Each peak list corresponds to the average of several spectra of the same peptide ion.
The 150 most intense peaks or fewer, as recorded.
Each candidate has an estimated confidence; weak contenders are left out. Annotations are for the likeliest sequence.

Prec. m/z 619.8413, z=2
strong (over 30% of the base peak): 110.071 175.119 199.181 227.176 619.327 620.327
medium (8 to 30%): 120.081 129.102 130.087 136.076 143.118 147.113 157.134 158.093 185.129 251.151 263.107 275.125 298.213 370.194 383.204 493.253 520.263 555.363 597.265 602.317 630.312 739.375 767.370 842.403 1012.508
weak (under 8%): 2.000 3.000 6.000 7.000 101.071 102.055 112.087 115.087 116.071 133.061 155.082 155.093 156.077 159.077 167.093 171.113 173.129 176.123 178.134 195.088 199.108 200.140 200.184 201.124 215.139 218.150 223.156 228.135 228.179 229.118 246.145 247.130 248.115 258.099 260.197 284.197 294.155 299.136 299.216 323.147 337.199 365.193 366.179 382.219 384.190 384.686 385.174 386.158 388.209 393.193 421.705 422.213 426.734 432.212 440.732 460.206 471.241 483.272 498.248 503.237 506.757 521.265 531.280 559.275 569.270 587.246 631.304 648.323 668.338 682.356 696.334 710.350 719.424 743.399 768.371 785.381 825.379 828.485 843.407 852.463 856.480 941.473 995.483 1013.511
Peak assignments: 133.06 is y1; 246.15 is y2; 383.20 is y3; 520.26 is y4; 648.32 is y5; 785.38 is y6; 393.19 is y6 2+; 842.40 is y7; 421.71 is y7 2+; 941.47 is y8; 471.24 is y8 2+; 1012.51 is y9; 506.76 is y9 2+; 227.18 is b2; 298.21 is b3; 719.42 is b7; 856.48 is b8; 228.14 is y2-H2O; 229.12 is y2-NH3; 365.19 is y3-H2O; 366.18 is y3-NH3; 503.24 is y4-NH3; 825.38 is y7-NH3; 995.48 is y9-NH3; 498.25 is y9-NH3 2+; 199.18 is a2; 828.49 is a8; 143.12 is int(AV-CO); 157.13 is int(IA-CO); 167.09 is int(GH-CO); 171.11 is int(AV); 185.13 is int(IA); 195.09 is int(GH); 223.16 is int(HL-CO); 247.13 is int(HH-CO); 251.15 is int(HL); 275.13 is int(HH); 284.20 is int(IAV); 294.16 is int(VGH); 323.15 is int(GHQ); 388.21 is int(HHL); 422.21 is int(VGHQ); 460.21 is int(GHQH); 101.07 is imm(Q); 110.07 is imm(H); 200.18 is a2 isotope; 228.18 is b2 isotope; 299.22 is b3 isotope; 521.27 is y4 isotope; 843.41 is y7 isotope; 1013.51 is y9 isotope
Top candidate: IIAVGHQHHLN
P(correct): 99%
Not ruled out: none close
Modifications: none | Molecular formula: C55H87N19O14 | Intensity explained: 49% | Bonds covered: 9 of 10

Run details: Species sampled: Escherichia coli. For these spectra the fragmentation method was HCD.